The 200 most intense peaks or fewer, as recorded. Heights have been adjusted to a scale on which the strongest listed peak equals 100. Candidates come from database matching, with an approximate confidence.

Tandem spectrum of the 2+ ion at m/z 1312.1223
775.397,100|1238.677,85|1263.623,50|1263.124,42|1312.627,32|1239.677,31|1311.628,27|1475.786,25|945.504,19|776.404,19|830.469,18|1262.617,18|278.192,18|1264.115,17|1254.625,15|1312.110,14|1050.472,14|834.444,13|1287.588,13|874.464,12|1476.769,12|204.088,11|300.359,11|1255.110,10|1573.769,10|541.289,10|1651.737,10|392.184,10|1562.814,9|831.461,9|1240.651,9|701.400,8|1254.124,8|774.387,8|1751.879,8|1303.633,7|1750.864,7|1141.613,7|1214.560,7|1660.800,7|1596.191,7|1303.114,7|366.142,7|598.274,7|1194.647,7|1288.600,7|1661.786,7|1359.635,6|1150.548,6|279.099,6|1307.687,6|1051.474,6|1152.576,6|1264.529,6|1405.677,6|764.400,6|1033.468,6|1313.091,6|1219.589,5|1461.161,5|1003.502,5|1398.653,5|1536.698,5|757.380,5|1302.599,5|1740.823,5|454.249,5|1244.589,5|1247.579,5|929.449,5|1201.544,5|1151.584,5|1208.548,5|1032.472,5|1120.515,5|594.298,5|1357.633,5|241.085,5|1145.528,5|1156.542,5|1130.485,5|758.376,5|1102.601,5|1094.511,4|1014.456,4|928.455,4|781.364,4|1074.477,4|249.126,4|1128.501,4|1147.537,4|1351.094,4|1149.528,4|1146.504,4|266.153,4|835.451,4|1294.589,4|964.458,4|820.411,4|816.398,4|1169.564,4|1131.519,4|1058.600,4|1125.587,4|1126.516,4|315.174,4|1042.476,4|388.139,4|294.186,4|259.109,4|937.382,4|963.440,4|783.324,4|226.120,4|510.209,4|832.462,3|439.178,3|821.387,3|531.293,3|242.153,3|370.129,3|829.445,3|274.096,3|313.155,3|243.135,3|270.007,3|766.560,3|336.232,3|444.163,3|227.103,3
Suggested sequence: YDLIQNSESPAS[Phospho]PPVAVPHSWSR[Label:13C(6)]
Est. probability: 99%
Modifications: phosphorylation on S12 and a heavy SILAC label on R23; Calculated mass: 2622.2211 Da; Error: +3.4 ppm; Matched intensity: 48%; Cleavages seen: 13 of 22; Species: Homo sapiens; Precursor neutral mass: 2622.230 Da; Stretches of unproven order: Y1-D2, I4-E8, P14-V15, P18-H19, W21-R23
Peak assignments:
279.10	b2
392.18	b3
454.25	y3
541.29	y4
757.38	y6-H2O
775.40	y6
776.40	y6 M+1
816.40	b7-H2O
874.46	y7
945.50	y8
963.44	b8
1032.47	b9-H2O
1033.47	b19-NH3(2+)
1050.47	b9
1051.47	b9 M+1
1130.49	b10-NH3
1141.61	y10
1147.54	b10
1201.54	b11-NH3
1238.68	y11
1239.68	y11 M+1
1263.12	precursor-H3PO4(2+)
1263.62	precursor-H3PO4(2+) M+1
1264.12	precursor-H3PO4(2+) M+2
1287.59	b12-H3PO4
1288.60	b12-H3PO4 M+1
1307.69	y12-H3PO4
1405.68	y12
1475.79	y14-H3PO4
1562.81	y15-H3PO4
1573.77	y14
1660.80	y15
1750.86	b17-H3PO4
1751.88	b17-H3PO4 M+1

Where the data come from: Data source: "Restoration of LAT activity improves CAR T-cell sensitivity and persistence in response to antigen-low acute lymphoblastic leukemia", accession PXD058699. The sample was obtained from Homo sapiens. Sample conditions: strain: Jurkat (CD22BBz CAR clone) co-incubated with NALM6; material: cells; time: 15 min co-incubation; extract: phosphopeptides (TiO2 and Fe-NTA enrichment); fraction: high pH fraction 11. Proteolysis: trypsin. Mass spectrometer: Q Exactive HF-X. Fragmentation method: HCD.